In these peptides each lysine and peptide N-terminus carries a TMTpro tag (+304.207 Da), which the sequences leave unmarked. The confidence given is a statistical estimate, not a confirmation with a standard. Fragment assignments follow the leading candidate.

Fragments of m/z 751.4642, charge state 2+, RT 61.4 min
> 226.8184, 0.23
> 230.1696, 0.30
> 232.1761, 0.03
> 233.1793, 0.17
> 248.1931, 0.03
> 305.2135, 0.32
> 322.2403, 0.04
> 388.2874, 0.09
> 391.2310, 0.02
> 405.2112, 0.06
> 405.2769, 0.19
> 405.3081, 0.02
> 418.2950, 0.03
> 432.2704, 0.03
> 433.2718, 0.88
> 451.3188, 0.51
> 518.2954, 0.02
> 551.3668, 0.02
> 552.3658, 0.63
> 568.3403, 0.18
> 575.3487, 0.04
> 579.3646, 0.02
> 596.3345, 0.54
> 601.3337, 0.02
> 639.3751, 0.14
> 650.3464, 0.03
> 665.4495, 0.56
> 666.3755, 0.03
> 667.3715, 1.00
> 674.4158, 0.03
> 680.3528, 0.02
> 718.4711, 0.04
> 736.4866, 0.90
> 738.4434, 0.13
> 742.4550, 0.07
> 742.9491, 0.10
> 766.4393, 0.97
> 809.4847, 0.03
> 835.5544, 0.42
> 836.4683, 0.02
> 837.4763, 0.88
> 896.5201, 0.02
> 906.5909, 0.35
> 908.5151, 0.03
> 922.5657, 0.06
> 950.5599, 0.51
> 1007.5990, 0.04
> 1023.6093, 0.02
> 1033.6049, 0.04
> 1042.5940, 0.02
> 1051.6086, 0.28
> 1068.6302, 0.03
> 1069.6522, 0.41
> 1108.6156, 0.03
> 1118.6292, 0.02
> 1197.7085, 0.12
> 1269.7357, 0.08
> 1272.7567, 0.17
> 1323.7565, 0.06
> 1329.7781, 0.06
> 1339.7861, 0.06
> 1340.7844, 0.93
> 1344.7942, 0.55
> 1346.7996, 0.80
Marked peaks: 451.3188 (y1+); 552.3658 (y2+); 665.4495 (y3+); 736.4866 (y4+); 835.5544 (y5+); 906.5909 (y6+); 1069.6522 (y7+); 433.2718 (b1+); 596.3345 (b2+); 667.3715 (b3+); 766.4393 (b4+); 837.4763 (b5+); 950.5599 (b6+); 1051.6086 (b7+); 718.4711 (y4-H2O+); 650.3464 (b3-NH3+); 1033.6049 (b7-H2O+); 405.2769 (a1+); 568.3403 (a2+); 639.3751 (a3+); 738.4434 (a4+); 809.4847 (a5+); 922.5657 (a6+); 1023.6093 (a7+); 742.4550 (prec-H2O++); 742.9491 (prec-NH3++); 405.2112 (internal YAVA); 305.2135 (cleaved tag)
Leading candidate: QYAVALTK (near certain)
Mods: only the fixed ones | Formula: C57[13C]14H118N12[15N]4O18 | Calculated mass: 1500.9161 Da | Error: -1.5 ppm | Share of listed intensity explained: 71% | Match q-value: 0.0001 | Protein match: Uncharacterized protein (Bd0991, Q6MP73) | Location: 106-113 | Protein's organism: Bdellovibrio bacteriovorus | Measured neutral mass: 1500.914 Da | Stretches of unproven order: none

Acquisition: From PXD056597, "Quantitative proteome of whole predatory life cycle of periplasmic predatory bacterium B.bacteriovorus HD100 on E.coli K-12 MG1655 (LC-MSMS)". Sample source (organism): Bdellovibrio bacteriovorus HD100. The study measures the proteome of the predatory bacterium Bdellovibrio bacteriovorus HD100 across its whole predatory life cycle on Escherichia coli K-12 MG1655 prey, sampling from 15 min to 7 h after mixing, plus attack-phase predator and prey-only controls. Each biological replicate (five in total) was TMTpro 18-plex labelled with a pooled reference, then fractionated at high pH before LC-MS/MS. Conditions of this sample: strain: HD100 and K-12 MG1655; material: cell pellet; genotype: wild type; medium: Ca/HEPES buffer. Protease: trypsin. Instrument for these spectra: Orbitrap Fusion Lumos.